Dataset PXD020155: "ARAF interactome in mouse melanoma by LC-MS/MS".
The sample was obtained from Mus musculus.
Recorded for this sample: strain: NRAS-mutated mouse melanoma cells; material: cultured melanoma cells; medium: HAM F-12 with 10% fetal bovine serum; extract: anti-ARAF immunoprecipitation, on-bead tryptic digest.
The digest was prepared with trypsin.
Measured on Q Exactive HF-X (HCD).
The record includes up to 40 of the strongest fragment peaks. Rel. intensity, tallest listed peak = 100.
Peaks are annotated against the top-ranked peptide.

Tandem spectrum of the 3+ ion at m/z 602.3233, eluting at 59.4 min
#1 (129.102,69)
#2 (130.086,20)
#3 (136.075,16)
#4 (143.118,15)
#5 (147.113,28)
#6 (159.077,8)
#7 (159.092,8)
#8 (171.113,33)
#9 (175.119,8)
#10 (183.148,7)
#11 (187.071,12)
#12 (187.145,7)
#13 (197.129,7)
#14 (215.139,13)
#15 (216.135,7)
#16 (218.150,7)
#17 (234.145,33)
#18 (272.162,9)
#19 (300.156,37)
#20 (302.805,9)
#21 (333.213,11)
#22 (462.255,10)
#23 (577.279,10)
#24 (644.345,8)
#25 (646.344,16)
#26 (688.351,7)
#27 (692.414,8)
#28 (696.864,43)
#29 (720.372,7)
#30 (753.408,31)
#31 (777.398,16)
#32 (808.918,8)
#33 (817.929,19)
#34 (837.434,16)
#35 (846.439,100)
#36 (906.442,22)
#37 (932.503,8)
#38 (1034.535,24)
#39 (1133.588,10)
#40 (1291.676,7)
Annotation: 147.113 = y1 +K, 234.145 = y2 +S, 333.213 = y3 +V, 462.255 = y4 +E, 577.279 = y5 +D, 777.398 = y7 +SL, 906.442 = y8 +E, 1034.535 = y9 +K, 1291.676 = y12 +GTV, 646.344 = y12(2+), 696.864 = y13(2+) +T, 753.408 = y14(2+) +L, 817.929 = y15(2+) +E, 846.439 = y16(2+) +G, 171.113 = b2 +LG, 300.156 = b3 +E, 129.102 = y1-H2O, 130.086 = y1-NH3, 216.135 = y2-H2O, 688.351 = y13-NH3(2+), 808.918 = y15-H2O(2+), 837.434 = y16-H2O(2+), 143.118 = a2, 272.162 = a3, 159.077 = int. TG, 187.071 = int. GE, 187.145 = int. LT-CO, 197.129 = int. LT-H2O, 215.139 = int. LT
Plausible peptides:
#1 LGELTGTVKESLDEVSK	0.99
Molecular formula: C77H133N19O30
Mass error: +0.8 ppm
Intensity explained: 87%
Cleavages seen: 13 of 16
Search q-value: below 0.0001
Measured neutral mass: 1803.948 Da
Residues whose order the peaks leave open: G6-V8, S11-L12